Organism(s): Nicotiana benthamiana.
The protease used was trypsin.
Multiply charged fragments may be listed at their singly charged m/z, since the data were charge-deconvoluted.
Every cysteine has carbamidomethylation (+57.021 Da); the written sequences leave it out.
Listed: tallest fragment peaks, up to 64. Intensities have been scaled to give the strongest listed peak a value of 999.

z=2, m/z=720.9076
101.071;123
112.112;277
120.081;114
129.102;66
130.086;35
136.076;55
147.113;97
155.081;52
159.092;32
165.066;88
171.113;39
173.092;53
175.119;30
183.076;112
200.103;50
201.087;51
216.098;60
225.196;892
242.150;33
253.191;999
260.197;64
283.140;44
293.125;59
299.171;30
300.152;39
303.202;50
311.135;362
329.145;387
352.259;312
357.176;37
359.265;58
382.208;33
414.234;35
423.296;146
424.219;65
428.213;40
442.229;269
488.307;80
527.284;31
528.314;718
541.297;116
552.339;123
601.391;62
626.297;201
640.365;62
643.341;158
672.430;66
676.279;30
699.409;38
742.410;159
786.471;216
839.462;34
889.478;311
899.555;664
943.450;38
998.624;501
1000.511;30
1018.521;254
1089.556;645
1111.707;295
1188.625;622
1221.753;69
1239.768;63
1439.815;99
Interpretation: (+26.02)-LLVAEFVDPQGVK
Certainty: 85%
Not ruled out: another sequence or form (prob. 15%)
Error: -1.2 ppm; Backbone bonds with an ion: 9 of 12; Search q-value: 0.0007
Peak assignments: {"y1": 147.113, "y3": 303.202, "y5": 528.314, "y6": 643.341, "y7": 742.410, "y8": 889.478, "y9": 1018.521, "y10": 1089.556, "y11": 1188.625, "b2": 253.191, "b3": 352.259, "b4": 423.296, "b5": 552.339, "b6": 699.409, "y1-H2O": 129.102, "y1-NH3": 130.086, "y4-NH3": 414.234, "y9-H2O": 1000.511, "a1": 112.112, "a2": 225.196, "internal-VA": 171.113, "internal-AE-CO": 173.092, "internal-AE-H2O": 183.076, "internal-AE": 201.087, "internal-PQG": 283.140, "internal-PQGV": 382.208, "immonium Q": 101.071, "immonium F": 120.081}